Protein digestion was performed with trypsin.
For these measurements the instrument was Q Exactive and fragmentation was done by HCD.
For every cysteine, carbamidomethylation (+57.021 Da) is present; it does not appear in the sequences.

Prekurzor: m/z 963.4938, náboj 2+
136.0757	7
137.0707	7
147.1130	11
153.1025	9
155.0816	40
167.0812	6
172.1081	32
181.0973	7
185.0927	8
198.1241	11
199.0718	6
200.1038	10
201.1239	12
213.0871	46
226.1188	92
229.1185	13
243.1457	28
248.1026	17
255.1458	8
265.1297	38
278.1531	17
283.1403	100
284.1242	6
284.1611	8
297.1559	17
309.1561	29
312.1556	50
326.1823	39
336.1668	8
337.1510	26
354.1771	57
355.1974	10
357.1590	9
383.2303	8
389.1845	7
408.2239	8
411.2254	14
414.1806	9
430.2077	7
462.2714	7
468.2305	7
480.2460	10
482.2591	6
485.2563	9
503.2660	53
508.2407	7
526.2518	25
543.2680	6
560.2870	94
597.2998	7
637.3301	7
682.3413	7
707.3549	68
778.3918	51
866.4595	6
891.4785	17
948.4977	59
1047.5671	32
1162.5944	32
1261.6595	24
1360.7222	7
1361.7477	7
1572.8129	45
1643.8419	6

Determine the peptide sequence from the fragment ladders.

Precursor m/z 963.4938 at 2+ works out to 1924.973 Da neutral mass.

With water plus a proton (19.018) as the starting point, the y ladder from the C-terminus reads:
y1 147.1130: +128.0952 = K
y2 278.1531: +131.0401 = M
y4 503.2660: +225.1129 = a gap that could be P + Q
y5 560.2870: +57.0210 = G
y6 707.3549: +147.0679 = F
y7 778.3918: +71.0369 = A
y8 891.4785: +113.0867 = L/I
y9 948.4977: +57.0192 = G
y10 1047.5671: +99.0694 = V
y11 1162.5944: +115.0273 = D
y12 1261.6595: +99.0651 = V
y13 1360.7222: +99.0627 = V
y15 1572.8129: +212.0907 = a gap that could be D + P
y16 1643.8419: +71.0290 = A
Subtract the last y ion from the whole peptide (MH+): 282.14 = a gap that this step does not resolve

b series | from N-terminus | start H+ (1.007):
b2 155.0816: +154.0743 = a gap that could be G + P
b3 283.1403: +128.0587 = Q
b4 354.1771: +71.0368 = A

Reading, N- to C-terminus: {154.0743}QA{212.0907}VVDVGLAFG{225.1129}MK (unresolved stretches are given as masses). Any L could be I.

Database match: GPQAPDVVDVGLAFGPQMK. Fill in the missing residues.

154.0743 = GP (calculated 154.074)
212.0907 = PD (calculated 212.080)
225.1129 = PQ (calculated 225.111)
Calculated mass 1924.972 Da; observed 1924.973 Da.

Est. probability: 99%
Peak labels:
- 147.11: y(1)
- 278.15: y(2)
- 503.27: y(4)
- 560.29: y(5)
- 707.35: y(6)
- 778.39: y(7)
- 891.48: y(8)
- 948.50: y(9)
- 1047.57: y(10)
- 1162.59: y(11)
- 1261.66: y(12)
- 1360.72: y(13)
- 1572.81: y(15)
- 1643.84: y(16)
- 155.08: b(2)
- 283.14: b(3)
- 354.18: b(4)
- 389.18: y(3)-NH3
- 485.26: y(4)-H2O
- 137.07: b(2)-H2O
- 265.13: b(3)-H2O
- 336.17: b(4)-H2O
- 337.15: b(4)-NH3
- 255.15: a(3)
- 326.18: a(4)
- 172.11: QA-CO internal
- 185.09: PD-CO internal
- 198.12: PQ-CO internal
- 200.10: QA internal
- 213.09: PD internal
- 226.12: PQ internal
- 284.12: APD internal
- 297.16: PQA internal
- 312.16: PDV internal
- 357.16: PQM internal
- 411.23: PDVV internal
- 414.18: GPQM internal
- 430.21: FGPQ internal
- 526.25: PDVVD internal